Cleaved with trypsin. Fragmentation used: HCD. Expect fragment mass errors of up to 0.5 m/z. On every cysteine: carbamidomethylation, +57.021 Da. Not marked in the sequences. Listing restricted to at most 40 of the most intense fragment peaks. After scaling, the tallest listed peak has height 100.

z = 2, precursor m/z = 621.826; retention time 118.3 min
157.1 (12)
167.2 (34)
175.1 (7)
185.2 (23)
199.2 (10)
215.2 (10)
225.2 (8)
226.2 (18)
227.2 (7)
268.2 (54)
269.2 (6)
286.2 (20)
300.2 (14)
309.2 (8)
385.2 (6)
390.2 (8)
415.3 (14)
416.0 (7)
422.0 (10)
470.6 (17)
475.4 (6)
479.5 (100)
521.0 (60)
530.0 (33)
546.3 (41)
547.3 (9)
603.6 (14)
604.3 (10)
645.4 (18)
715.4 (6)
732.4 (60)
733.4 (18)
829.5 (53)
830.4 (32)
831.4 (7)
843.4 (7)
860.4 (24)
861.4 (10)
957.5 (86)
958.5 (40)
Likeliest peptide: PSTPQSVGVNTR
Estimated confidence: 99%
Modified residues: none
Cleavages seen: 8 of 11
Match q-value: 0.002
Order not fixed by the main ion series: P1-S2, G8-V9, N10-T11
Explained peaks:
157.1 (12) a2 or y1-H2O
167.2 (34) ?
175.1 (7) y1
185.2 (23) b2
199.2 (10) ?
215.2 (10) ?
225.2 (8) ?
226.2 (18) ?
227.2 (7) ?
268.2 (54) b3-H2O
269.2 (6) ?
286.2 (20) b3
300.2 (14) ?
309.2 (8) ?
385.2 (6) ?
390.2 (8) y3
415.3 (14) ?
416.0 (7) ?
422.0 (10) ?
470.6 (17) ?
475.4 (6) ?
479.5 (100) y9++
521.0 (60) ?
530.0 (33) y10++
546.3 (41) y5
547.3 (9) y5 M+1
603.6 (14) ?
604.3 (10) ?
645.4 (18) y6
715.4 (6) y7-NH3
732.4 (60) y7
733.4 (18) y7 M+1
829.5 (53) ?
830.4 (32) ?
831.4 (7) ?
843.4 (7) y8-NH3
860.4 (24) y8
861.4 (10) y8 M+1
957.5 (86) y9
958.5 (40) y9 M+1